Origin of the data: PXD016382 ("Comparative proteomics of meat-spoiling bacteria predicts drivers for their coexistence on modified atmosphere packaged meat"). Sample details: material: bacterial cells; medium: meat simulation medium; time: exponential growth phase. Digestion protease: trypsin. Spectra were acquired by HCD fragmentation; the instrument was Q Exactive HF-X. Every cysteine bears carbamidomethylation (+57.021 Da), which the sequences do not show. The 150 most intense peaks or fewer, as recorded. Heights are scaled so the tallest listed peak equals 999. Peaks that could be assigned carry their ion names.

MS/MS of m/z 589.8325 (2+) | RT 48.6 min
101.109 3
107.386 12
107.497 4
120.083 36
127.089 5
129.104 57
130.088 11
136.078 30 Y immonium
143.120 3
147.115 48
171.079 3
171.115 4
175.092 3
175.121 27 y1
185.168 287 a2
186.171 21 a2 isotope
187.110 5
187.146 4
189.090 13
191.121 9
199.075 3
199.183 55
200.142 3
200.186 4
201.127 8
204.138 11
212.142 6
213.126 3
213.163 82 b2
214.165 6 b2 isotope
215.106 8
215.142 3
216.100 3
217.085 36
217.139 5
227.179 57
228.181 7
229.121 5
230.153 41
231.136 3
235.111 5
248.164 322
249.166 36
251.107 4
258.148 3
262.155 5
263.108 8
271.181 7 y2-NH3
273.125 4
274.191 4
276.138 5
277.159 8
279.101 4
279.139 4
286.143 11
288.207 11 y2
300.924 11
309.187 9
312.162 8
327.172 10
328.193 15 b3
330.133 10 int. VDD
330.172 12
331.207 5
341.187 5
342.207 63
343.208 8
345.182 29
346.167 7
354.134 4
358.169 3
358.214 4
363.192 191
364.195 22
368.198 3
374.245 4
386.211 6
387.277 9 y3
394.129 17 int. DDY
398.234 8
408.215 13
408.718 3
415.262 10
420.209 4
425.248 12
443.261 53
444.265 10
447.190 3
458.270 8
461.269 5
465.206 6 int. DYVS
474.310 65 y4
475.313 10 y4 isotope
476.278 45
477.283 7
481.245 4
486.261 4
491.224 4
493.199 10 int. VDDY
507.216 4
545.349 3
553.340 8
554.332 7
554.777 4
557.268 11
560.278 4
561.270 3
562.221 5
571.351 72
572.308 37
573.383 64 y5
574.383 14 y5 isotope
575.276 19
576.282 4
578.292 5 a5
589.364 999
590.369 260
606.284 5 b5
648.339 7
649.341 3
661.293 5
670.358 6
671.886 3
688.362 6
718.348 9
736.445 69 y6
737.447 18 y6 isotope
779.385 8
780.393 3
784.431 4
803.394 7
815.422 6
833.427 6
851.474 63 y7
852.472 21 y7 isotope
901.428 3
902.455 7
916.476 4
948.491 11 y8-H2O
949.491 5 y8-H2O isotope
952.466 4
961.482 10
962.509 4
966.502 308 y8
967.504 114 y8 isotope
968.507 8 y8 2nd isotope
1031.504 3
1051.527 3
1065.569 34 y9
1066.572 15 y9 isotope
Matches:
1) LVDDYVSVIR (prob. 0.99)
Modified residues: none
Theoretical neutral mass: 1177.6343 Da
Mass error: +13.7 ppm
Cleavages seen: 9 of 9